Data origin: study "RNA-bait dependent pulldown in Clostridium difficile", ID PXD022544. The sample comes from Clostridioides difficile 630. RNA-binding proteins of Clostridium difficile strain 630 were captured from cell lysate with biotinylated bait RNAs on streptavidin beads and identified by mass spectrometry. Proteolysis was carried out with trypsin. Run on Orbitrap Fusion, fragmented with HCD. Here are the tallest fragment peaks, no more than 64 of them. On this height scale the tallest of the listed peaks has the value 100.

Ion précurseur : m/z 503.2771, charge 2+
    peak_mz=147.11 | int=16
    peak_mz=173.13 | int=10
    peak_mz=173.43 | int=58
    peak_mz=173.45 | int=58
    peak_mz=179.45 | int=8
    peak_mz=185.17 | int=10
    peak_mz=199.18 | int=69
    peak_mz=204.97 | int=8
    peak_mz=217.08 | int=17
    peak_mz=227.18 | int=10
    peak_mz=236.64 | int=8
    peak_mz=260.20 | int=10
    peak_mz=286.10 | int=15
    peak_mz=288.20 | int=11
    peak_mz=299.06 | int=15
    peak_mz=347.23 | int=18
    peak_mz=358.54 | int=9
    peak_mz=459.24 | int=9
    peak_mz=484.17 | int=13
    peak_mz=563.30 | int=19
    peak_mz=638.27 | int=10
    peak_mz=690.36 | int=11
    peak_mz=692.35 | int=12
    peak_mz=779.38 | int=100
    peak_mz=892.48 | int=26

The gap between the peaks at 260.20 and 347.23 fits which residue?
The interval measures 87.03 and matches serine (S), residue mass 87.03.

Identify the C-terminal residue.
Lysine, written K.

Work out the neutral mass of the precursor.
1004.540 Da, the result of (m/z minus 1.00728) times 2.

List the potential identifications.
ILSESESIK (0.99)

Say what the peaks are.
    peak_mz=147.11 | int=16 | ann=y1
    peak_mz=173.13 | int=10 | ann=unassigned
    peak_mz=173.43 | int=58 | ann=unassigned
    peak_mz=173.45 | int=58 | ann=unassigned
    peak_mz=179.45 | int=8 | ann=unassigned
    peak_mz=185.17 | int=10 | ann=unassigned
    peak_mz=199.18 | int=69 | ann=a2
    peak_mz=204.97 | int=8 | ann=unassigned
    peak_mz=217.08 | int=17 | ann=internal-SE
    peak_mz=227.18 | int=10 | ann=b2
    peak_mz=236.64 | int=8 | ann=unassigned
    peak_mz=260.20 | int=10 | ann=y2
    peak_mz=286.10 | int=15 | ann=unassigned
    peak_mz=288.20 | int=11 | ann=unassigned
    peak_mz=299.06 | int=15 | ann=unassigned
    peak_mz=347.23 | int=18 | ann=y3
    peak_mz=358.54 | int=9 | ann=unassigned
    peak_mz=459.24 | int=9 | ann=y4-NH3
    peak_mz=484.17 | int=13 | ann=unassigned
    peak_mz=563.30 | int=19 | ann=y5
    peak_mz=638.27 | int=10 | ann=unassigned
    peak_mz=690.36 | int=11 | ann=unassigned
    peak_mz=692.35 | int=12 | ann=y6
    peak_mz=779.38 | int=100 | ann=y7
    peak_mz=892.48 | int=26 | ann=y8

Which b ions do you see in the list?
b2.

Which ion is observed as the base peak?
The peak at m/z 779.38 comes from y7, that is, the last 7 residues (SESESIK), charge 1+.